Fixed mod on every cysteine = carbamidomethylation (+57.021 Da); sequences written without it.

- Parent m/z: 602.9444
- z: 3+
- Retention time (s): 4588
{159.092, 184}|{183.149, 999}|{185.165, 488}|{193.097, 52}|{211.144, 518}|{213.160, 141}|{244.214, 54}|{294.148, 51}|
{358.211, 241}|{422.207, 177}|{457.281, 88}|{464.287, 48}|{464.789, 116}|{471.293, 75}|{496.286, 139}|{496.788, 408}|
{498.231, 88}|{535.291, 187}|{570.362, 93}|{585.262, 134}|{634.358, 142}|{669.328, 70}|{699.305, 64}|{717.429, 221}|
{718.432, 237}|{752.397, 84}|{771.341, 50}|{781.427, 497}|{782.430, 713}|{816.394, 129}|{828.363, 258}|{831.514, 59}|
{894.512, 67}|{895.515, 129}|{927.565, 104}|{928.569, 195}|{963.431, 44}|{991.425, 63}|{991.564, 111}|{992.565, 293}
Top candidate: RPEDSWGYFEM[Oxidation]FVK - 0.90
Modified residues: oxidation on M11 | Precursor mass error: +1.7 ppm | Intensity explained: 14% | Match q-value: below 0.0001 | Source protein: Antigenic protein P1 (EHI_015380, P20302) | Protein positions: 919-932 | Protein's organism: Entamoeba histolytica | Precursor neutral mass: 1805.811 Da
Interpreted peaks:
* 159.092 = imm(W)
* 498.231 = b4
* 585.262 = b5
* 669.328 = y5
* 752.397 = y6-CH4SO
* 771.341 = b6
* 816.394 = y6
* 828.363 = b7
* 963.431 = a8
* 991.425 = b8
Probable co-eluting peptide: LVPIFVLGAM[Oxidation]K/2 at m/z 602.36, with b2 213.160, y2 294.148, y4 422.207, y5 535.291, b5 570.362, y6 634.358, y7 781.427, y8 894.512, y9 991.564

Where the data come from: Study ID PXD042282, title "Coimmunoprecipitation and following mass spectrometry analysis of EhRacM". The sample is from Entamoeba histolytica HM-1:IMSS. Sample details: strain: HM-1:IMSS; material: trophozoites; genotype: HA-EhRacM overexpression; treatment: DSP crosslinking; medium: BIS medium; extract: anti-HA co-immunoprecipitation eluate. Peptides were produced with trypsin as the protease. Spectra from Orbitrap Fusion Lumos.